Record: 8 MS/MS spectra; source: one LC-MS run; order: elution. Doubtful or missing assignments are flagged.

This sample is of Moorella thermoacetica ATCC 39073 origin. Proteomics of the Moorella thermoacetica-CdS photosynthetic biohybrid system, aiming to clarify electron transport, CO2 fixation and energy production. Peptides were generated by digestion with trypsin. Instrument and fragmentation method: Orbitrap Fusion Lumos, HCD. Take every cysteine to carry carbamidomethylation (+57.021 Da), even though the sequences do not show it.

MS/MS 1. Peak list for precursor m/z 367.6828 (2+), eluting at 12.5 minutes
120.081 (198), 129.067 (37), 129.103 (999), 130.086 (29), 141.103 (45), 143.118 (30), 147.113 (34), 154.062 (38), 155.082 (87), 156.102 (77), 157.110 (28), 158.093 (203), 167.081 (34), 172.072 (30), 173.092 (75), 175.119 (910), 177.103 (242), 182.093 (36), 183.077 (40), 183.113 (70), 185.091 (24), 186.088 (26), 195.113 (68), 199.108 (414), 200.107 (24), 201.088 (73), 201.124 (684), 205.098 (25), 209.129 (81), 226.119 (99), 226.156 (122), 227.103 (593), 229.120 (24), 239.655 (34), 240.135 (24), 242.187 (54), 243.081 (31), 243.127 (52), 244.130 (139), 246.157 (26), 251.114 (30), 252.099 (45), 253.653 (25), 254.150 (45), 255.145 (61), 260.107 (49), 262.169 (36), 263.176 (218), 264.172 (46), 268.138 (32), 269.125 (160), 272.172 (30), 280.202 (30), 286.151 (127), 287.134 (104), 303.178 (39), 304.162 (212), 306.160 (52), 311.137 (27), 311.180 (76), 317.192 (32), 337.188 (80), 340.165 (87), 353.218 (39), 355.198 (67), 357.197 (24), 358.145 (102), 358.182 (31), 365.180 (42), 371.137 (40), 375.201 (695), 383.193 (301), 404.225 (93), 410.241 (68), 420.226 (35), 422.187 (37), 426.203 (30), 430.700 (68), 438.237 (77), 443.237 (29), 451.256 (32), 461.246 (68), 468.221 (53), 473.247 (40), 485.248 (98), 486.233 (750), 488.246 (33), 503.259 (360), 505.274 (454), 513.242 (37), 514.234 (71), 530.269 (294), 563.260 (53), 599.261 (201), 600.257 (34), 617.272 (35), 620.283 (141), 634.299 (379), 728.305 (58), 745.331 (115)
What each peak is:
  175.119 y1 +R
  272.172 y2 +P
  473.247 y4 +NS
  530.269 y5 +G
  205.098 b2 +GF
  157.110 y1-H2O
  158.093 y1-NH3
  255.145 y2-NH3
  513.242 y5-NH3
  177.103 a2
  120.081 F immonium
Proposed peptides: {"GFGNSPR": 0.25, "other": 0.75}

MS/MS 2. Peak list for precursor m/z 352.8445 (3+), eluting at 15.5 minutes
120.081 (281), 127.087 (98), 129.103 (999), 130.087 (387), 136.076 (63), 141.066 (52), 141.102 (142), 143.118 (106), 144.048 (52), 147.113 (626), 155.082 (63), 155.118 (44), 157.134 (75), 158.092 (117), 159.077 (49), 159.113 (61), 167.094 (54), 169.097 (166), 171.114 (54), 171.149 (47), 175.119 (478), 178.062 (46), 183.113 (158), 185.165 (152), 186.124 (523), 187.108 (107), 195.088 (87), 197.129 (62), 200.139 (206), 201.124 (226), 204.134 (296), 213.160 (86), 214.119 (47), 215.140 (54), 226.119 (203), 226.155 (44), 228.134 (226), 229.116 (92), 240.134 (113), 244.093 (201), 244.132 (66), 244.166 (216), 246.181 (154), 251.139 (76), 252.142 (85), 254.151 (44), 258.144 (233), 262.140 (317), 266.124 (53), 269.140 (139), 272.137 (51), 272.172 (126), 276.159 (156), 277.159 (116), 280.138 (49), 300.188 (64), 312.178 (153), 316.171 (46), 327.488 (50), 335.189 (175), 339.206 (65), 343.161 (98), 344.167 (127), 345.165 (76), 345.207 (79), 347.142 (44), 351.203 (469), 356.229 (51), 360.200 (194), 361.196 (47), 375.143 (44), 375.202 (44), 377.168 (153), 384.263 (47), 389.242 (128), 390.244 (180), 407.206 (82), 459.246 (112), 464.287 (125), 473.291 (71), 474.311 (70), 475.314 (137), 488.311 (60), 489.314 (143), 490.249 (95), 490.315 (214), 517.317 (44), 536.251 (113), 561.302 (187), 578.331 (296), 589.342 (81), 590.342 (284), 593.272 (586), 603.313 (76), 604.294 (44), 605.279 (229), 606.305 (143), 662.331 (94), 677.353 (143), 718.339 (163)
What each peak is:
  175.119 y1 +R
  312.178 y2 +H
  459.246 y3 +F
  677.353 y5 +AF
  158.092 a2
  120.081 F immonium
Proposed peptides: {"NAGHAFFHR": 0.65, "other": 0.35}

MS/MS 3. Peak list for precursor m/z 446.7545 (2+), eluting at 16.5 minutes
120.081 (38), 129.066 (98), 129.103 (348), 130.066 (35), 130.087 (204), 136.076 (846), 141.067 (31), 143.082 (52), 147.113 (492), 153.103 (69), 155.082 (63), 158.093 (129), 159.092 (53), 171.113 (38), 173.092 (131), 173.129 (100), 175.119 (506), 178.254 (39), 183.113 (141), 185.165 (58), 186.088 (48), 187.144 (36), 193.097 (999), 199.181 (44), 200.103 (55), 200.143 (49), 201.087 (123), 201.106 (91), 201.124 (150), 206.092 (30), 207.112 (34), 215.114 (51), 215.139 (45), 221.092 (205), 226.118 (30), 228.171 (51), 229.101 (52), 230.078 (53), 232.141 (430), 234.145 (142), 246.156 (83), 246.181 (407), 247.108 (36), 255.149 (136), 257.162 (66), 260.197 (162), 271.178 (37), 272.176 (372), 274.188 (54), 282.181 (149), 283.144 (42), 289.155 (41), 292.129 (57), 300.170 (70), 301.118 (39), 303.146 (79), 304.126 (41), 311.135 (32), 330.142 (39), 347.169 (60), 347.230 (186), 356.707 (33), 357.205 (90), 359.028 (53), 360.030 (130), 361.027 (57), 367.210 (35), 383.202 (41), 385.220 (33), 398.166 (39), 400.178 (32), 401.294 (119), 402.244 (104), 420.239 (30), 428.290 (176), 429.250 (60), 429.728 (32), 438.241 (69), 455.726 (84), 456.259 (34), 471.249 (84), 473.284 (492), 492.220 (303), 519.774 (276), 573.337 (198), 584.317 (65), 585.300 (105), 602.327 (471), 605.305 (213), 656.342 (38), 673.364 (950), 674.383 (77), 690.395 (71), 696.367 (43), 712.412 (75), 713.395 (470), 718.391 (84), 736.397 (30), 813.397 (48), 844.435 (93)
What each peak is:
  175.119 y1 +R
  573.337 y5
  492.220 b4
  605.305 b5 +I
  718.391 b6 +I
  158.093 y1-NH3
  271.178 y2-NH3
  712.412 y6-NH3
  356.707 y6-NH3²⁺
  303.146 b2-NH3
  690.395 a6
  438.241 precursor-NH3²⁺
  136.076 Y immonium
Proposed peptides: {"YRGDIIR": 0.50, "other": 0.50}
Probable second peptide in the scan: AGGDPPMPERPSK/3 at m/z 446.89, with b2 129.066, y1 147.113, b3 186.088, y2 234.145, b4 301.118, b5 398.166, y6 713.395, y7 844.435

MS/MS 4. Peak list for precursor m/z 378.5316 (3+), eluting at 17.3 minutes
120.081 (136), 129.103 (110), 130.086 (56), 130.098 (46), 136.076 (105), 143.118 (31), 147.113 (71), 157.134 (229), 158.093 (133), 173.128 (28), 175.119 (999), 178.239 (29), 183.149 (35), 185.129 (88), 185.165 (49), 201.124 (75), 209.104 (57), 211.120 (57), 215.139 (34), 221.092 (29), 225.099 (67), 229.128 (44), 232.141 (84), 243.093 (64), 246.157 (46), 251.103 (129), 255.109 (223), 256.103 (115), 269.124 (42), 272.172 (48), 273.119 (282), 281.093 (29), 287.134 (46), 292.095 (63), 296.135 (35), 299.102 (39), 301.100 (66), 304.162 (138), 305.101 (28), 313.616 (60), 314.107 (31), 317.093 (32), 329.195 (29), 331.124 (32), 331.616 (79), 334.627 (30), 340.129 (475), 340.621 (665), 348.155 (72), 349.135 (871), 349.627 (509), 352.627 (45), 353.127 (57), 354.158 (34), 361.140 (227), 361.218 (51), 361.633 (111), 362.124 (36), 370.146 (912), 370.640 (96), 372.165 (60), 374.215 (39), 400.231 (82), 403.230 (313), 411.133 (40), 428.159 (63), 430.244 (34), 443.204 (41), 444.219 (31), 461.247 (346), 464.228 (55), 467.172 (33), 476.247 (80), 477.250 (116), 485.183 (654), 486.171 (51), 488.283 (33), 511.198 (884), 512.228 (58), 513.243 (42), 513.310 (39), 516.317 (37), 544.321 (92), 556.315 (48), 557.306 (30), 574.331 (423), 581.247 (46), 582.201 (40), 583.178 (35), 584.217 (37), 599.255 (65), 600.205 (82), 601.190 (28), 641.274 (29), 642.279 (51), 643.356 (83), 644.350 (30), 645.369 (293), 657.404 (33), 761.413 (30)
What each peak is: none
Proposed peptides: no confident match
Several fragments fit a peptide of similar m/z: FSHASSIVER/3 at m/z 378.20, with y1 175.119, y2 304.162, b3 372.165, y3 403.230, b4 443.204, y4 516.317, y7 761.413

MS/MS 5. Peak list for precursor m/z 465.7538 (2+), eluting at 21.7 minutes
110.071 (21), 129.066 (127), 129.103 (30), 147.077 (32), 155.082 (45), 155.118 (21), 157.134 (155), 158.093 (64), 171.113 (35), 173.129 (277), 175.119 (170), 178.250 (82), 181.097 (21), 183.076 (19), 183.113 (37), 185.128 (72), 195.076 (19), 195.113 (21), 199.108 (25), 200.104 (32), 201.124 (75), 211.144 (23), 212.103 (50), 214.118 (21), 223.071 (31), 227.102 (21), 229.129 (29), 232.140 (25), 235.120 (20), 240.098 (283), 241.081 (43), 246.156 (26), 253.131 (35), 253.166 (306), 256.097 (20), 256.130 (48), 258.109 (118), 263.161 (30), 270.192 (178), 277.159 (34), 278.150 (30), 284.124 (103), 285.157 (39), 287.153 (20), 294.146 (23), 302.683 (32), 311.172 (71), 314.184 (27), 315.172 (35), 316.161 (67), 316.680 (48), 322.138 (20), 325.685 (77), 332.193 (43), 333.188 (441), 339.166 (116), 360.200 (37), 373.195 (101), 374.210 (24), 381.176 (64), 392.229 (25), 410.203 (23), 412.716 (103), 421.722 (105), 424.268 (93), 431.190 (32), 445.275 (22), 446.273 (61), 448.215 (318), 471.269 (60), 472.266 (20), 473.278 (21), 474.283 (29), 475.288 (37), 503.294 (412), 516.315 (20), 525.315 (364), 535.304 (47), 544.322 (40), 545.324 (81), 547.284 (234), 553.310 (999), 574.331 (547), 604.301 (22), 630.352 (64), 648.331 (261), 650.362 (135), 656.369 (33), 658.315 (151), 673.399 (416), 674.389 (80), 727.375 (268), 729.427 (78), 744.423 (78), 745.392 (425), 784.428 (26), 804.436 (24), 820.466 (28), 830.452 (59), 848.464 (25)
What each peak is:
  175.119 y1 +R
  246.156 y2 +A
  574.331 y5 +TNL
  673.399 y6 +V
  258.109 b2 +EQ
  158.093 y1-NH3
  229.129 y2-NH3
  656.369 y6-NH3
  784.428 y7-NH3
  392.229 y7-H2O²⁺
  240.098 b2-H2O
  241.081 b2-NH3
  339.166 b3-H2O
Proposed peptides: {"EQVTNLAR": 0.80, "other": 0.20}
Probable second peptide in the scan: LRPGEPPTVDSAR/3 at m/z 465.58, with b2 270.192, y3 333.188, b4 424.268, y4 448.215, y5 547.284, b5 553.310, y6 648.331, b6 650.362, b8 848.464

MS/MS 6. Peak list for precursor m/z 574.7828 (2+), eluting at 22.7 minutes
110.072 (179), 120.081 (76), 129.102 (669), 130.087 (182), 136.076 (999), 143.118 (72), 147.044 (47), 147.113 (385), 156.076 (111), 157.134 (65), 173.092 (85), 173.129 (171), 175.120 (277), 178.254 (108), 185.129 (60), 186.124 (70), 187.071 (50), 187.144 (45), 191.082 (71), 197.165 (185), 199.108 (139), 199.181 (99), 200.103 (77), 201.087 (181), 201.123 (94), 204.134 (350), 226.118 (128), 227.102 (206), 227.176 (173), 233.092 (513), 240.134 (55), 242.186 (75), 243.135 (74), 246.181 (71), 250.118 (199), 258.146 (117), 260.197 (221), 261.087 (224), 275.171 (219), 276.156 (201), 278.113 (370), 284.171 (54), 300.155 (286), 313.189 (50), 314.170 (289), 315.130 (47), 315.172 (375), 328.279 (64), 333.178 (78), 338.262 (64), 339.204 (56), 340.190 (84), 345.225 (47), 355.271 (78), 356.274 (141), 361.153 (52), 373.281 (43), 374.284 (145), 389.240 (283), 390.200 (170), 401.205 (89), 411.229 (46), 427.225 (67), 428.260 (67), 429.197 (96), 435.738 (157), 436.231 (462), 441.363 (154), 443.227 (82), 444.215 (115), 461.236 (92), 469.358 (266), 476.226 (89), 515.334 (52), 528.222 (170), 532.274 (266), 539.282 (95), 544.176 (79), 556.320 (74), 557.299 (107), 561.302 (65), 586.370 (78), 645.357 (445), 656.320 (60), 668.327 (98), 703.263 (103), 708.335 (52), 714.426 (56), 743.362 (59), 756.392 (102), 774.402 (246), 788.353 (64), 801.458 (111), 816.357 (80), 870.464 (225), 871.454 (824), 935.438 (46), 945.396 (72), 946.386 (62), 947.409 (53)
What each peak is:
  147.113 y1 +K
  204.134 y2 +G
  333.178 y3 +E
  774.402 y7
  871.454 y8 +P
  436.231 y8²⁺
  278.113 b2 +YN
  129.102 y1-H2O
  130.087 y1-NH3
  186.124 y2-H2O
  444.215 y4-H2O
  756.392 y7-H2O
  427.225 y8-H2O²⁺
  261.087 b2-NH3
  250.118 a2
  313.189 internal QLA
  314.170 internal LAE
  339.204 internal PQL
  539.282 internal PQLAE
  668.327 internal PQLAEE
  136.076 Y immonium
Proposed peptides: {"YNPQLAEEGK": 0.75, "other": 0.25}

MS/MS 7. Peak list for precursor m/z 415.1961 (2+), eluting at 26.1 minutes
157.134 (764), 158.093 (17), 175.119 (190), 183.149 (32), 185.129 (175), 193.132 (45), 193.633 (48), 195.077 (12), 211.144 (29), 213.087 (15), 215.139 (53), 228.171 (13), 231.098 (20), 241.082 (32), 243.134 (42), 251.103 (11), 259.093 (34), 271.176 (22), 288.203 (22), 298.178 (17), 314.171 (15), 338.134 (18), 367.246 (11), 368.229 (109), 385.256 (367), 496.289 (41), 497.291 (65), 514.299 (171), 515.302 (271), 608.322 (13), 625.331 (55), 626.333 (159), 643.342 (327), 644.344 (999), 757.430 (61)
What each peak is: none
Proposed peptides: unidentified

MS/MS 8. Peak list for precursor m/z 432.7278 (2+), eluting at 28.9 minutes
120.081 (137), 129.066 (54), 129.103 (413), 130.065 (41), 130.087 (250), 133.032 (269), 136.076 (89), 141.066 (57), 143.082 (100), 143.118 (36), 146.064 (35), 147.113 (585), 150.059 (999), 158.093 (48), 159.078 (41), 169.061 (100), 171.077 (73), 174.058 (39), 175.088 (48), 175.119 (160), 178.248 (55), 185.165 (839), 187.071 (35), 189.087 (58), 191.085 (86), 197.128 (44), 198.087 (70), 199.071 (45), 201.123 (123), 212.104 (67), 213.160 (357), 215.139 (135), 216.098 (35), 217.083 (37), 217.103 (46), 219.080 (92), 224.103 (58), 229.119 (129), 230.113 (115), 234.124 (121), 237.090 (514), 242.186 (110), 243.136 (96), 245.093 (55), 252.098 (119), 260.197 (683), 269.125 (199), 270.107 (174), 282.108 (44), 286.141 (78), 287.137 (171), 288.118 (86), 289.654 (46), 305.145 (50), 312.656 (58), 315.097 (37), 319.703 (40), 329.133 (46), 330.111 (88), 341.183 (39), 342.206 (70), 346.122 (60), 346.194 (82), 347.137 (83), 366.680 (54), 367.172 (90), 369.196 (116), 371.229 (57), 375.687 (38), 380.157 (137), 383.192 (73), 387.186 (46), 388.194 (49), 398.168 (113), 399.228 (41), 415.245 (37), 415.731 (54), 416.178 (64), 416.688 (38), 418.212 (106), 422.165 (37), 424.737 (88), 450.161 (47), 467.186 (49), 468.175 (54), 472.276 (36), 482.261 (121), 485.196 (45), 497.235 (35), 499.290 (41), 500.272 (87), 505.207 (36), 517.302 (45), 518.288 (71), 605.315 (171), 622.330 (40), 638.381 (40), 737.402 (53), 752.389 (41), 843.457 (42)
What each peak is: none
Proposed peptides: unknown